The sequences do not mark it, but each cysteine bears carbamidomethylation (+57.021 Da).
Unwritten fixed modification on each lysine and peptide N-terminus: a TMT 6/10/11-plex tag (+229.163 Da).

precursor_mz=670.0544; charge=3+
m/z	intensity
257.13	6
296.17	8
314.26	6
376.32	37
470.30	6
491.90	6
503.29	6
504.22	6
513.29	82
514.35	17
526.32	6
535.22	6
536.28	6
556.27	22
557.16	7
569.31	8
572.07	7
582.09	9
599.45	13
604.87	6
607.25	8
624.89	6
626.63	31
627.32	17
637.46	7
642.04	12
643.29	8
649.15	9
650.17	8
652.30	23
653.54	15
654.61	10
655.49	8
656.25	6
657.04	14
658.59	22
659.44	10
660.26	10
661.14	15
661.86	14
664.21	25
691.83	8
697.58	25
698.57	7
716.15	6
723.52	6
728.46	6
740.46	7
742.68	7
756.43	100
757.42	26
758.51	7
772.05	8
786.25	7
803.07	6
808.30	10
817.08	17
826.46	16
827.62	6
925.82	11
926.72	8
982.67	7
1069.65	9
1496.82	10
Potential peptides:
#1 LQEGVPESIEALHK (confidence 0.99)
Modifications: only the fixed ones
Molecular formula: C84[13C]8H152N20[15N]2O27
Theoretical neutral mass: 2007.1406 Da
Protein: Phospholipid-transporting ATPase VD (ATP10D, Q9P241)
Protein positions: 898-911
Protein's organism: Homo sapiens
Precursor neutral mass: 2007.141 Da
Matched peaks: y1 +K (376.32), y2 +H (513.29), y2++ (257.13), y4 +AL (697.58), y5 +E (826.46), y9++ (627.32), y13+++ (556.27), b5 (756.43), b7 +PE (982.67), b7++ (491.90), b8 +S (1069.65), b8++ (535.22), b11++ +IEA (691.83), b13++ +LH (817.08), y8-H2O++ (569.31), b8-H2O++ (526.32), a5 (728.46), p-H2O+++ (664.21), y2 isotope (514.35), y4 isotope (698.57), b5 isotope (757.42), y5 isotope (827.62)

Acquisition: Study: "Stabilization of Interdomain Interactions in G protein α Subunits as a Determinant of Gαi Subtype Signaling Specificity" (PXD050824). Taxon: Homo sapiens. The proteins had been digested by trypsin. MS instrument: Orbitrap Fusion | fragmentation: CID. The fragment scans are low resolution (about ±0.5 m/z).